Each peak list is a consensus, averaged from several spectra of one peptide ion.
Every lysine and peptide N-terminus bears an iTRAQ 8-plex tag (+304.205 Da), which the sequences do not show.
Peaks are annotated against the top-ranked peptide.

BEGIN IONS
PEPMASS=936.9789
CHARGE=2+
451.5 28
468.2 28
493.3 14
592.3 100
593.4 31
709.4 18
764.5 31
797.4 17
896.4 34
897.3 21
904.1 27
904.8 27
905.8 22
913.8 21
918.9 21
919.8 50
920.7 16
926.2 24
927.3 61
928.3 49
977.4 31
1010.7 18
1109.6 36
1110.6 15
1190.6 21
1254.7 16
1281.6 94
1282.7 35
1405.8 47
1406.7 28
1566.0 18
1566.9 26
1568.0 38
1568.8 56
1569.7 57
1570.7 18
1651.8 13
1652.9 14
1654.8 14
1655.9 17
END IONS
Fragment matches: 493.3 [y4], 592.3 [y5 +V], 764.5 [y7 +GD], 977.4 [y9 +NV], 1190.6 [y11 +NV], 1405.8 [y13 +SQ], 468.2 [b1 +Y], 797.4 [b4 +SQN], 896.4 [b5 +V], 1010.7 [b6 +N], 1109.6 [b7 +V], 1281.6 [b9 +GD], 593.4 [y5 iso1], 897.3 [b5 iso1], 1110.6 [b7 iso1], 1282.7 [b9 iso1], 1406.7 [y13 iso1]
Candidate: YSQNVNVGDVFNGR
Certainty: near certain, 99%
Elemental formula: C74[13C]7H125N24[15N]O26 | Calculated monoisotopic mass: 1871.9433 Da | Bond coverage: 8 of 13 | Order not shown by the fragments: S2-Q3, G8-D9, F11-R14

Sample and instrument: Organism: Arabidopsis thaliana. Note that fragmentation was by CID. The fragment scans are low resolution (about ±0.5 m/z).